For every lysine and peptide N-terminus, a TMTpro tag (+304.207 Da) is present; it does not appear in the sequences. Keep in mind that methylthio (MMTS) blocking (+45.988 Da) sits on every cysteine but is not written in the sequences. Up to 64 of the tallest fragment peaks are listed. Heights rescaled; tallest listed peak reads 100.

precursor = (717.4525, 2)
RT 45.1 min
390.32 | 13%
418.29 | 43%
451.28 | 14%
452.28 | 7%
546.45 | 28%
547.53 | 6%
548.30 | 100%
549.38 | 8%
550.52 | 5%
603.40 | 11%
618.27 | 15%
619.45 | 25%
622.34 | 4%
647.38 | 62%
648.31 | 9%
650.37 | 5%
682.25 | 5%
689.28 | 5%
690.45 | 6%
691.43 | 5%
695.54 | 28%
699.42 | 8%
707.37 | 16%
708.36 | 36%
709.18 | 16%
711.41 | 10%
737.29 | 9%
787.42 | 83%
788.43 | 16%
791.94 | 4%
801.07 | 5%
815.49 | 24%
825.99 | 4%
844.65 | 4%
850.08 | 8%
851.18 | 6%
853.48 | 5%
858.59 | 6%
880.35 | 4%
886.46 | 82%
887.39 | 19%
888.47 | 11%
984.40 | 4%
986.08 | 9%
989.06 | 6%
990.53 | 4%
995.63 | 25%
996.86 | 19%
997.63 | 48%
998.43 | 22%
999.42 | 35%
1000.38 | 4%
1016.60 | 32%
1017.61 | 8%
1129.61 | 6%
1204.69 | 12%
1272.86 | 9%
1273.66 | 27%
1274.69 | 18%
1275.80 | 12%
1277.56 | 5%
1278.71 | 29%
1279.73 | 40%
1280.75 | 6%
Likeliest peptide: IQTPAAPK
Assignment confidence: 99%
Alternative assignments: none found
Elemental formula: C53[13C]14H114N12[15N]4O17
Calculated monoisotopic mass: 1432.8899 Da
Backbone bonds with an ion: 7 of 7
Species: Homo sapiens
Order not fixed by the main ion series: none
Labelled peaks: y1 451.28, y2 548.30, y4 690.45, y5 787.42, y7 1016.60, b1 418.29, b2 546.45, b3 647.38, b5 815.49, b6 886.46, a1 390.32, a6 858.59, y3 or a3 619.45, parent-H2O 2+ 708.36, b2 iso1 547.53, y2 iso1 549.38, b3 iso1 648.31, y5 iso1 788.43, b6 iso1 887.39, y7 iso1 1017.61

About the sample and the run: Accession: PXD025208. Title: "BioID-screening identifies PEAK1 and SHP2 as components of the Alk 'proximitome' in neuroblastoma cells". Species sampled: Homo sapiens. The sample: strain: neuroblastoma cell line expressing inducible ALK-BirA*; material: cells; extract: streptavidin pull-down of biotinylated proteins. Proteins were proteolysed with trypsin. The spectra come from Orbitrap Fusion Lumos, and fragmentation was by CID. Fragment tolerance: 0.5 m/z.